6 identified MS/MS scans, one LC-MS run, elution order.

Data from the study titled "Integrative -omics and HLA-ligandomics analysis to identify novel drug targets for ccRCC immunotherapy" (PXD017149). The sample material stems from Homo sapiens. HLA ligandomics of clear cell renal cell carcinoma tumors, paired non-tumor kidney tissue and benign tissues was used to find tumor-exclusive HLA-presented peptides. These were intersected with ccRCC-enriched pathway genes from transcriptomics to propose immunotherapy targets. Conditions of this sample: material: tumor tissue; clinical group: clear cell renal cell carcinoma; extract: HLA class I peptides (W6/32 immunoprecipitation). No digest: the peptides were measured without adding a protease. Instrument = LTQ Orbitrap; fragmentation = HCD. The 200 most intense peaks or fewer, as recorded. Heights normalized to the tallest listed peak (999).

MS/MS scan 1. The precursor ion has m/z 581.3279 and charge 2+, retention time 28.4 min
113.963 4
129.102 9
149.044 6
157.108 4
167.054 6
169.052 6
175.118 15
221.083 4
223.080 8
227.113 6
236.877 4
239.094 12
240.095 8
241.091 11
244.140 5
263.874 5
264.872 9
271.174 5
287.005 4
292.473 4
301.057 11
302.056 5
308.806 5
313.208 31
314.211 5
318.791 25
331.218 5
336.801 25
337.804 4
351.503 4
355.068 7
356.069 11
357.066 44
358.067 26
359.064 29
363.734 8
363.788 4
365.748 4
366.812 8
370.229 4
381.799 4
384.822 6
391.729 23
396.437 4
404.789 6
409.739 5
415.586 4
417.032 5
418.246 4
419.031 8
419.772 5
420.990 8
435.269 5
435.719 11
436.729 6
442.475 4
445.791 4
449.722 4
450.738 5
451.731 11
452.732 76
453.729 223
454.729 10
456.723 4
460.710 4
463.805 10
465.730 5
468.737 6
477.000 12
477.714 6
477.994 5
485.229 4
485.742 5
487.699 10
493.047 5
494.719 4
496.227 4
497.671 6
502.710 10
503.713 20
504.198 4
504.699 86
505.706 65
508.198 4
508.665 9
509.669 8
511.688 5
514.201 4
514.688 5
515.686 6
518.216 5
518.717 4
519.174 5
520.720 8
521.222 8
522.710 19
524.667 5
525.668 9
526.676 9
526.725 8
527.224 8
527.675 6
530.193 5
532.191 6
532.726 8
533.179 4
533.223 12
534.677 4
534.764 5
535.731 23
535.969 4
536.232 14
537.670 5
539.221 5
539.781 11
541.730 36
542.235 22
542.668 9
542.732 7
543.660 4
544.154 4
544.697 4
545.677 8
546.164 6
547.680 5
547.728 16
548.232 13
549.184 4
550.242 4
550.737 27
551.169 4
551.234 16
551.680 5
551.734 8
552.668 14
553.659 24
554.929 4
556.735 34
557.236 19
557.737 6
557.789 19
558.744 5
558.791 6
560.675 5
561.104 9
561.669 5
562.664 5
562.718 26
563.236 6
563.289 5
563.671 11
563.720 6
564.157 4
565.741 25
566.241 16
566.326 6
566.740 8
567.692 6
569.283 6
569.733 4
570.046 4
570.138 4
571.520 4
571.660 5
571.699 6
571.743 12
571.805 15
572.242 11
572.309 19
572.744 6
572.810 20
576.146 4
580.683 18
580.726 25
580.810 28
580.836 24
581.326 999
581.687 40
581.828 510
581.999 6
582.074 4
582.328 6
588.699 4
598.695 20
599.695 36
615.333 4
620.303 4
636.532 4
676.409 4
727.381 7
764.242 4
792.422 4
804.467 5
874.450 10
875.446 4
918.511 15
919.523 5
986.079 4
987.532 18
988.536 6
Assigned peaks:
- y1, 175.118
- y3, 435.269
- y5, 676.409
- y6, 804.467
- y7, 918.511
- b2, 244.140
- b6, 727.381
- b7, 874.450
- b8, 987.532
- y1-H2O, 157.108
- y2-NH3, 271.174
- y3-NH3, 418.246
- b2-NH3, 227.113
- p-NH3++, 572.810
- p++, 581.326
- p++ isotope, 581.828
- p++ 2nd isotope, 582.328
- b7 isotope, 875.446
- b8 isotope, 988.536
Proposed sequence: SRNQQIFLR
P(correct): 90%
Runners-up: none
Bond coverage: 6 of 8
Species: Homo sapiens

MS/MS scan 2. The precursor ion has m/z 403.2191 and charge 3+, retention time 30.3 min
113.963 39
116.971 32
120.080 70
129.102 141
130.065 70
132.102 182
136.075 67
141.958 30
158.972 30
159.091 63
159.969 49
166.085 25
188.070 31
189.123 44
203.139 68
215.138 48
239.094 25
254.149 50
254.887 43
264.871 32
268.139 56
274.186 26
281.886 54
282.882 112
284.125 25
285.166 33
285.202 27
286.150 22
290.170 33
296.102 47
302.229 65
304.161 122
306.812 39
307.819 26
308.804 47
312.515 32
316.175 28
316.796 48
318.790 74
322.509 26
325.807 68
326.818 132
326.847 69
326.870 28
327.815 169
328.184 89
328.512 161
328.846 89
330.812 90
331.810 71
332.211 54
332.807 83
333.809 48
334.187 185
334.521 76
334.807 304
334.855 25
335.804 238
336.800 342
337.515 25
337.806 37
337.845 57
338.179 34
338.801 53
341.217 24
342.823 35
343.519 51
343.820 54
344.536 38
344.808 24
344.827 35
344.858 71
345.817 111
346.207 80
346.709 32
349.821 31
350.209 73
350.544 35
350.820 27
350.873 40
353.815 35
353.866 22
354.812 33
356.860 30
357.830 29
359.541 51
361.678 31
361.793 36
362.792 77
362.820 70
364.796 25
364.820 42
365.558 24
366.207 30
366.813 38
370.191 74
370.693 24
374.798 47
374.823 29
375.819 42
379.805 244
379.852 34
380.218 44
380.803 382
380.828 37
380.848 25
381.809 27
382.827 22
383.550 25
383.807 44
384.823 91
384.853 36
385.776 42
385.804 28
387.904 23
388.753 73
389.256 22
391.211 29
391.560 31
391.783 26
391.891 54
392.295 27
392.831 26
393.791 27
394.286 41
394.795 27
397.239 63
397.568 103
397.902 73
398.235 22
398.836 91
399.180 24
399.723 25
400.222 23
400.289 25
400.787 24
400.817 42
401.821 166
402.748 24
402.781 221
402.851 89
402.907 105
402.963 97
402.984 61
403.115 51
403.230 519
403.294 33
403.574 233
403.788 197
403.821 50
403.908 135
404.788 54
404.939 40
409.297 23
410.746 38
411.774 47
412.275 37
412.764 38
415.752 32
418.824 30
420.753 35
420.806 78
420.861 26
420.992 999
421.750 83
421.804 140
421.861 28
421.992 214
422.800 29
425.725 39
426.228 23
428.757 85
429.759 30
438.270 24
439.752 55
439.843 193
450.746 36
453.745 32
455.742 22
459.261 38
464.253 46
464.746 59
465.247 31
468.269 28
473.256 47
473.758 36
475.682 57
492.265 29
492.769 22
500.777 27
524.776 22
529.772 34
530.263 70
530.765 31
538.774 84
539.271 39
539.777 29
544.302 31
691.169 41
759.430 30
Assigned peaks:
- y1, 132.102
- b2, 285.166
- b4, 544.302
- b6, 759.430
- b6++, 380.218
- b7++, 473.256
- b8++, 538.774
- b2-NH3, 268.139
- b3-NH3, 399.180
- b7-H2O++, 464.253
- b7-NH3++, 464.746
- b8-H2O++, 529.772
- b8-NH3++, 530.263
- imm W, 159.091
- b7-NH3++ isotope, 465.247
- b7++ isotope, 473.758
- b8-NH3++ isotope, 530.765
- b8++ isotope, 539.271
- b8++ 2nd isotope, 539.777
Proposed sequence: QRMKSKWML
P(correct): 90%
Runners-up: none
Bond coverage: 5 of 8
Species: Homo sapiens

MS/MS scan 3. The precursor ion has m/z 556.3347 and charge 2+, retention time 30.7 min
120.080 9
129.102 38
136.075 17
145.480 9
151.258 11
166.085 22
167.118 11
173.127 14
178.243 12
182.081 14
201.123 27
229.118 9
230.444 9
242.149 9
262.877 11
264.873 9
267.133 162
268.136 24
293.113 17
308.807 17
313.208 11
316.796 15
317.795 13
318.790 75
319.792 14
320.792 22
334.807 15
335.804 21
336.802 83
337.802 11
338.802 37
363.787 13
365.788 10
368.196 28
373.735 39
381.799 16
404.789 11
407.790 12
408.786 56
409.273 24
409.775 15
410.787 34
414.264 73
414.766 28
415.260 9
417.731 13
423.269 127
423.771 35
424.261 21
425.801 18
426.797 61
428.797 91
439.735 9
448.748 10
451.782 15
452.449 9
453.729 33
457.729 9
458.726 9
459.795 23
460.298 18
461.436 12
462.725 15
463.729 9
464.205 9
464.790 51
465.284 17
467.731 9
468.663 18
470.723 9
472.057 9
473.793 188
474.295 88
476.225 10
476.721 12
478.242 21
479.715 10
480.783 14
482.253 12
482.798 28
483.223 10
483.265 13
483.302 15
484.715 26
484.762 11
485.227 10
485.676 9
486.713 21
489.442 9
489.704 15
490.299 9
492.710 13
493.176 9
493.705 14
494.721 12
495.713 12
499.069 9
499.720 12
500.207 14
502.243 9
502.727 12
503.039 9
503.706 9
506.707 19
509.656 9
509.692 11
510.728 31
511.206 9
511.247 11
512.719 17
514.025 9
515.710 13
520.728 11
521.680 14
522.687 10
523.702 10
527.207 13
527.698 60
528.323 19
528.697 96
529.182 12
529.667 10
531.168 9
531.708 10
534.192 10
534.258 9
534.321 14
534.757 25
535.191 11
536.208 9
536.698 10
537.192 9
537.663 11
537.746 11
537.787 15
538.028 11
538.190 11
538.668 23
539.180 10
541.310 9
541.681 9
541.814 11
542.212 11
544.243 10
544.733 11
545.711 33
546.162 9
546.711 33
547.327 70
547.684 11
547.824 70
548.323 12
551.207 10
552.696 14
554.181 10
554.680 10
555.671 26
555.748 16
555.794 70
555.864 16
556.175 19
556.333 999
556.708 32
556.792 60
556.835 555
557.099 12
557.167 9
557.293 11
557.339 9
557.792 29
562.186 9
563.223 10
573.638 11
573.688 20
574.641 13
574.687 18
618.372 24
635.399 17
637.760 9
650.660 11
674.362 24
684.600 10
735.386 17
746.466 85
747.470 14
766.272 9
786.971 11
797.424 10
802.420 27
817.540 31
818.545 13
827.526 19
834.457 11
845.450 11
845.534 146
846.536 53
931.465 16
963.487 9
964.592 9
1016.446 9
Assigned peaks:
- y1, 166.085
- y2, 267.133
- b5, 618.372
- b6, 746.466
- b6++, 373.735
- b7, 845.534
- b7++, 423.269
- b8++, 473.793
- b7-H2O, 827.526
- b7-H2O++, 414.264
- b8-H2O++, 464.790
- b8-NH3++, 465.284
- a7, 817.540
- p-H2O++, 547.327
- p++, 556.333
- imm F, 120.080
- imm Y, 136.075
- y2 isotope, 268.136
- b7-H2O++ isotope, 414.766
- b7++ isotope, 423.771
- b8++ isotope, 474.295
- p-H2O++ isotope, 547.824
- p-H2O++ 2nd isotope, 548.323
- p++ isotope, 556.835
- b6 isotope, 747.470
- a7 isotope, 818.545
- b7 isotope, 846.536
Proposed sequence: KRIGYKVTF
P(correct): 95%
Runners-up: none
Bond coverage: 4 of 8
Species: Homo sapiens

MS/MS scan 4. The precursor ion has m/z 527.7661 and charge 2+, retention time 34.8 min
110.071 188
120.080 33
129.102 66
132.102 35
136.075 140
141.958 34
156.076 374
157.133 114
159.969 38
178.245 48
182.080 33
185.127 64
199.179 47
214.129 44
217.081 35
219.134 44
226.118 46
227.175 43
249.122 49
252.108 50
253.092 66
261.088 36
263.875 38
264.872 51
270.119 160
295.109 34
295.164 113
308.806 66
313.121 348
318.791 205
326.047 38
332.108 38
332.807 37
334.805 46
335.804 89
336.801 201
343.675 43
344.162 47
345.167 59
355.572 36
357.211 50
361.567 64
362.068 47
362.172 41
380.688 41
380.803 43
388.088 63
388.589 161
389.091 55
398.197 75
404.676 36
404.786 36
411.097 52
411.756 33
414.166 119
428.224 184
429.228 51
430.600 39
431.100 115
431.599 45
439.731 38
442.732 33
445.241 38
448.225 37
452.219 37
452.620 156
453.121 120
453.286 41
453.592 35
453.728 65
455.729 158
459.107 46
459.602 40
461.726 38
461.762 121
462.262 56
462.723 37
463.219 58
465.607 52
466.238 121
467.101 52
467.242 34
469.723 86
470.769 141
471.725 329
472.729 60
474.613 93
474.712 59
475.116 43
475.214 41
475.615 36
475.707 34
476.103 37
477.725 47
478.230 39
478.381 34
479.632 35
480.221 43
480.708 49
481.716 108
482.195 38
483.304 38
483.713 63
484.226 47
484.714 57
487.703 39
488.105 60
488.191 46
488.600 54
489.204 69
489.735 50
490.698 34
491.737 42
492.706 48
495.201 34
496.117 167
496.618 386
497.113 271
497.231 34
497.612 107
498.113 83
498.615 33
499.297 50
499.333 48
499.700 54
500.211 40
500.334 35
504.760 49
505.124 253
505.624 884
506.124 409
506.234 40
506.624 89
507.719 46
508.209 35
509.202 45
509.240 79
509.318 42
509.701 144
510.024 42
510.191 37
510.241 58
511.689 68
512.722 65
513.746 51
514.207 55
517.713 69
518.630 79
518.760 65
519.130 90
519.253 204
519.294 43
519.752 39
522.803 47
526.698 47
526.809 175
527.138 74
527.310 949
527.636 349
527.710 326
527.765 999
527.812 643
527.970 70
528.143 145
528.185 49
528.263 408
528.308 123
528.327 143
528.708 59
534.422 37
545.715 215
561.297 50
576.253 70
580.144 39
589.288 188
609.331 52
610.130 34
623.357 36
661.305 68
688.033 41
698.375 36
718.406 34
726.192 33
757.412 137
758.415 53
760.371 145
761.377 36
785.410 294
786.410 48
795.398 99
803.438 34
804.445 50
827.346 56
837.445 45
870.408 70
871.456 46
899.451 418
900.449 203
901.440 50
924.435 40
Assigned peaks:
- y1, 156.076
- y2, 270.119
- y4, 466.238
- b2, 214.129
- b3, 345.167
- b5, 589.288
- b6++, 343.675
- b7, 785.410
- b8, 899.451
- y2-H2O, 252.108
- y2-NH3, 253.092
- y4-H2O, 448.225
- a5, 561.297
- a7, 757.412
- a8, 871.456
- p-H2O++, 518.760
- p-NH3++, 519.253
- p++, 527.765
- imm H, 110.071
- imm F, 120.080
- y4 isotope, 467.242
- p-NH3++ isotope, 519.752
- a7 isotope, 758.415
- b7 isotope, 786.410
- b8 isotope, 900.449
Proposed sequence: GRMPFPVNH
P(correct): 99%
Runners-up: none
Bond coverage: 6 of 8
Species: Homo sapiens

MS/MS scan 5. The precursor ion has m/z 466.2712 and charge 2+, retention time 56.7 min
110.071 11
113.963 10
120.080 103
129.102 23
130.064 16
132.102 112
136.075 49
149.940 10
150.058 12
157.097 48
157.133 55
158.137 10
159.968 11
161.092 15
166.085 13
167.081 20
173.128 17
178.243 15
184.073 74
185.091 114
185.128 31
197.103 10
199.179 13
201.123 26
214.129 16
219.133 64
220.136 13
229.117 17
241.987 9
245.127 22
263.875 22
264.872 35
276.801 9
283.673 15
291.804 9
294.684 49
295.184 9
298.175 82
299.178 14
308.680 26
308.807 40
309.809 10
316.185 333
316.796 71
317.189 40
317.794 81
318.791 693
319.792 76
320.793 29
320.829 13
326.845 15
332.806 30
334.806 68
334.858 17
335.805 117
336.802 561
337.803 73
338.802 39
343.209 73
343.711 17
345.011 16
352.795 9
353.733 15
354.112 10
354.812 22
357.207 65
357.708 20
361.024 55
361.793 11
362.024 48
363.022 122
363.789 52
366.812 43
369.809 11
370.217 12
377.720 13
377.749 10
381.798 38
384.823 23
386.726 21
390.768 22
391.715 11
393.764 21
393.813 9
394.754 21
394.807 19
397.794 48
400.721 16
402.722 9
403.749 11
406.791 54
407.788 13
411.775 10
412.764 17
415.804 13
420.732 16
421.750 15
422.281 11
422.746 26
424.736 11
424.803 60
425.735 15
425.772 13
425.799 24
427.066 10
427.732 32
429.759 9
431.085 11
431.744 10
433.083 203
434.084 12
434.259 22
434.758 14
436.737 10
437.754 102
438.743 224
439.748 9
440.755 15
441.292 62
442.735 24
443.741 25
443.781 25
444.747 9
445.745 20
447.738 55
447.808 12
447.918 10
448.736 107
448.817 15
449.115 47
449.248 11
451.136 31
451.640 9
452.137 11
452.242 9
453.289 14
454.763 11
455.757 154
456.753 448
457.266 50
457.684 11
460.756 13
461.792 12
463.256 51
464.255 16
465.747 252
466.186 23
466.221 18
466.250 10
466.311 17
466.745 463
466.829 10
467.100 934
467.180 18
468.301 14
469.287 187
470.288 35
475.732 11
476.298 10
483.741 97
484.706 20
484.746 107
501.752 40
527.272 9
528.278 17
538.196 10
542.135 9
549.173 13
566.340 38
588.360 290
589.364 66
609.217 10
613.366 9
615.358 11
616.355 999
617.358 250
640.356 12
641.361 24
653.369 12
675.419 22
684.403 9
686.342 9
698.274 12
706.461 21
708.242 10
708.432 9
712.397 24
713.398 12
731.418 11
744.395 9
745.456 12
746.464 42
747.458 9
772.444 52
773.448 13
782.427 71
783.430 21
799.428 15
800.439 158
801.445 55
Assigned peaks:
- y1, 132.102
- y2, 219.133
- y3, 316.185
- y4, 463.256
- b2, 214.129
- b4, 370.217
- b5, 469.287
- b6, 616.355
- b6++, 308.680
- b7++, 357.207
- b8, 800.439
- b8++, 400.721
- y2-H2O, 201.123
- y3-H2O, 298.175
- b2-NH3, 197.103
- b8-H2O, 782.427
- b8-H2O++, 391.715
- a5, 441.292
- a6, 588.360
- a8, 772.444
- p-H2O++, 457.266
- imm F, 120.080
- y2 isotope, 220.136
- y3-H2O isotope, 299.178
- y3 isotope, 317.189
- b7++ isotope, 357.708
- y4 isotope, 464.255
- b5 isotope, 470.288
- a6 isotope, 589.364
- b6 isotope, 617.358
- a8 isotope, 773.448
- b8-H2O isotope, 783.430
- b8 isotope, 801.445
Proposed sequence: GRVGVFPSL
P(correct): 99%
Runners-up: none
Bond coverage: 6 of 8
Species: Homo sapiens

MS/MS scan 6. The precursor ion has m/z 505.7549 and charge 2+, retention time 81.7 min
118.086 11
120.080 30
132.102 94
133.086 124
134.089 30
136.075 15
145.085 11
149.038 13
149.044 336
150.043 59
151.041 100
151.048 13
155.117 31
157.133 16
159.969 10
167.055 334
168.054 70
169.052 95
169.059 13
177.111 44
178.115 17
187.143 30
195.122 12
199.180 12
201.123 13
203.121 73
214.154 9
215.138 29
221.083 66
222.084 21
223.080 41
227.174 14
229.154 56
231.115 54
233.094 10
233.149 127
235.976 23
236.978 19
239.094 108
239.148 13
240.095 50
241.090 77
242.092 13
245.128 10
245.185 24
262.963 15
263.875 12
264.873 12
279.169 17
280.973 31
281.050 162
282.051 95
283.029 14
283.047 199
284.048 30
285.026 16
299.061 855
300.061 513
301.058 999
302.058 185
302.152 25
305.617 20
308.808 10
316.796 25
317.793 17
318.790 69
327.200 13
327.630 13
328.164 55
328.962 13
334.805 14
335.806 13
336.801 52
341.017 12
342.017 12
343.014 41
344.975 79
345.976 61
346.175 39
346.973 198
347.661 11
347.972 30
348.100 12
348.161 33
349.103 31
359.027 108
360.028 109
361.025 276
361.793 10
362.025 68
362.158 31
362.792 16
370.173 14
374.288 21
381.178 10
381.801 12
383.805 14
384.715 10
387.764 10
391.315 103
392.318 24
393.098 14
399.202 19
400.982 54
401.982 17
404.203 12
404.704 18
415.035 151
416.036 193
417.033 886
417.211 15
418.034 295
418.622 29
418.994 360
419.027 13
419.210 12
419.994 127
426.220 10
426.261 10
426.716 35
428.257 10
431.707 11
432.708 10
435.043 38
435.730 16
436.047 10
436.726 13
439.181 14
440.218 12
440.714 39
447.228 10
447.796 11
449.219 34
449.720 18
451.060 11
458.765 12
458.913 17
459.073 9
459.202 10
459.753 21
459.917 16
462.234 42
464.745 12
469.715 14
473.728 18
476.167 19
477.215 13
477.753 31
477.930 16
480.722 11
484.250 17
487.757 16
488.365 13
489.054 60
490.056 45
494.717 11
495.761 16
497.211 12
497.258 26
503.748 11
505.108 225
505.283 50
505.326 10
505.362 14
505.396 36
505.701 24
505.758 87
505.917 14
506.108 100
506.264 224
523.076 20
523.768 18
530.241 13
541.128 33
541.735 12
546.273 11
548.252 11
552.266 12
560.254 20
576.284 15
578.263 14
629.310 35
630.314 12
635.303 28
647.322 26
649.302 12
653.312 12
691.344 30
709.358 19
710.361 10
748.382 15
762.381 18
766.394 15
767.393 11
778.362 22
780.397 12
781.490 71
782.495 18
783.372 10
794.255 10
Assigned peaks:
- y1, 132.102
- y2, 233.149
- y6, 709.358
- y7, 780.397
- b2, 231.115
- b3, 302.152
- b4, 399.202
- b5, 546.273
- b6, 647.322
- b7, 778.362
- y2-H2O, 215.138
- y3-H2O, 346.175
- y4-H2O, 447.228
- y6-H2O, 691.344
- y7-H2O, 762.381
- b6-H2O, 629.310
- a2, 203.121
- p++, 505.758
- imm F, 120.080
- b6-H2O isotope, 630.314
- y6 isotope, 710.361
Proposed sequence: VMAPFTMTI
P(correct): 90%
Runners-up: none
Bond coverage: 7 of 8
Species: Homo sapiens